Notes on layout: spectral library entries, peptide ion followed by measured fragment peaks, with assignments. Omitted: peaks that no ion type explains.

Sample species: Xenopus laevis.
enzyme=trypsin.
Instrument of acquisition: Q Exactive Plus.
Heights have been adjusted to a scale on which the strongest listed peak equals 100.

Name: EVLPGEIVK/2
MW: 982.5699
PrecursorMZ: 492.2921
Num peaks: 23
70.066 21 immonium P
72.081 11 immonium V
84.045 3 immonium E-18
84.081 4 immonium K-17
86.097 100 immonium L/I
102.055 4 a1
129.102 10 y1-18
130.085 3 y1-17
147.112 12 y1
201.122 41 a2
211.106 12 b2-18
229.117 35 b2
246.179 2 y2
284.123 19 internal PGE
300.155 3 internal GEI
321.693 51 y6^2
359.262 3 y3
397.207 28 internal LPGE
468.278 4 a5
496.274 12 b5
545.327 12 y5
642.378 72 y6
755.461 14 y7
How sure: 99%